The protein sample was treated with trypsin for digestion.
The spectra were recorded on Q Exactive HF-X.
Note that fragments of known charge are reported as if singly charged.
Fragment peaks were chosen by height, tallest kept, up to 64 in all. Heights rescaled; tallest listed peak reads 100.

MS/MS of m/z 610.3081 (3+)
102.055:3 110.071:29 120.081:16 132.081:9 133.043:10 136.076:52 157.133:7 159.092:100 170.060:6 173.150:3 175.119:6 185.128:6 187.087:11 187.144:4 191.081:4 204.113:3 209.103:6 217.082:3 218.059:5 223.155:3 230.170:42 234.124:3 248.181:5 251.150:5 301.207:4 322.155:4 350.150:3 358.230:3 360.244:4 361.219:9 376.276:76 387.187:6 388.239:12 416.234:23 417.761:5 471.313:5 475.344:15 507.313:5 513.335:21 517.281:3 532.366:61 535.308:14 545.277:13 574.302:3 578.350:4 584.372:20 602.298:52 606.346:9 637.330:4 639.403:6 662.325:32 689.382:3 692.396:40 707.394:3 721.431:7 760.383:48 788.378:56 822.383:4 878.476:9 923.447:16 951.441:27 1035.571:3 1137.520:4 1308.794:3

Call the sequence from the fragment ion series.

The precursor's neutral mass is 1827.902 Da, given m/z 610.3081 and charge 3+.

y ions: C-terminus first, starting mass water plus a proton (19.018):
y1 376.276: +357.258 = K(+229.16)
y2 475.344: +99.068 = V
y3 532.366: +57.022 = G
y4 692.396: +160.030 = C(+57.02)
y5 878.476: +186.080 = W
Subtracting the last y ion from MH+: 950.43 = residues left unassigned

Beginning at a proton (1.007), read the b ions from the N-terminus:
b1 301.207: +300.200 = A with the terminal +229.16
b2 416.234: +115.027 = D
b3 545.277: +129.043 = E
b4 602.298: +57.021 = G
b5 788.378: +186.080 = W
b6 951.441: +163.063 = Y
b7 1137.520: +186.079 = W

Peptide matched to the spectrum: (tmt)-ADEGWYWC(cam)GVK(tmt), computed mass 1827.902 Da.

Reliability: almost certain, 99%
Identified fragments: Imm-E at 102.055 | Imm-C(cam) at 133.043 | Imm-Y at 136.076 | Imm-W at 159.092 | int(C(cam)G) at 218.059 | intact tag at 230.170 | b(1) at 301.207 | int(WY-CO) at 322.155 | int(WY) at 350.150 | y(1) at 376.276 | a(2) at 388.239 | b(2) at 416.234 | y(2) at 475.344 | a(3) at 517.281 | y(3) at 532.366 | b(3) at 545.277 | a(4) at 574.302 | b(4) at 602.298 | y(4) at 692.396 | a(5) at 760.383 | b(5) at 788.378 | y(5) at 878.476 | a(6) at 923.447 | b(6) at 951.441 | b(7) at 1137.520